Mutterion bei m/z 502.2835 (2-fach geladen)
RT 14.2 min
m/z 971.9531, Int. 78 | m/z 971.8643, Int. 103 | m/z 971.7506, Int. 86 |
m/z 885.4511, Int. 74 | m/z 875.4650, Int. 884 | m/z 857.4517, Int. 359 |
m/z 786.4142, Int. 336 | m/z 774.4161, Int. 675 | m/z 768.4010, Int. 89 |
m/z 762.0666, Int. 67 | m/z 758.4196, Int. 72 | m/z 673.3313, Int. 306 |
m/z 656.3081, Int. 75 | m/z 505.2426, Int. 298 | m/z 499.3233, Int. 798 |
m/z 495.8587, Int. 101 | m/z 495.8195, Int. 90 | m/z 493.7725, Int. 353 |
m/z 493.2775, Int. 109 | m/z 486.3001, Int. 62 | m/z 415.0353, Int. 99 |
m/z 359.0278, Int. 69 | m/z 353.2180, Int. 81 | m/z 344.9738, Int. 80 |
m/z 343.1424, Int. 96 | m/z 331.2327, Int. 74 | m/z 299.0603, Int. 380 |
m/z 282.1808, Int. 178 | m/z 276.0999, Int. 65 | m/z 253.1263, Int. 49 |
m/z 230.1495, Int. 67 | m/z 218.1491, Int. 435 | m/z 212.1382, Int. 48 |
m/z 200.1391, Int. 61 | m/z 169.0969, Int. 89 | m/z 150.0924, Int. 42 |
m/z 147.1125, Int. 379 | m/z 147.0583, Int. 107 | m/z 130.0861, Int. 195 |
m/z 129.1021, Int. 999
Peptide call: KMINDAIAK, 98%
Calculated mass: 1002.5532 Da; Mass error: -0.8 ppm; Backbone bonds with an ion: 4 of 8; Protein: Uncharacterized protein (SS50377_16952, V6LFL6); Protein positions: 103-111; Protein's organism: Spironucleus salmonicida; Measured neutral mass: 1002.552 Da; Residues whose order the peaks leave open: M2-A6
Peaks accounted for:
- 147.1125: y1 +K
- 218.1491: y2 +A
- 331.2327: y3 +I
- 875.4650: y8
- 673.3313: b6
- 786.4142: b7 +I
- 857.4517: b8 +A
- 129.1021: y1-H2O
- 130.0861: y1-NH3
- 200.1391: y2-H2O
- 656.3081: b6-NH3
- 768.4010: b7-H2O
- 758.4196: a7
- 493.2775: precursor-H2O++
- 493.7725: precursor-NH3++

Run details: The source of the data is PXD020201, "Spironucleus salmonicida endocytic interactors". The analysed material came from Spironucleus salmonicida. Recorded for this sample: extract: native anti-HA co-immunoprecipitation eluate. Digested with trypsin. Acquisition instrument: Orbitrap Fusion Lumos.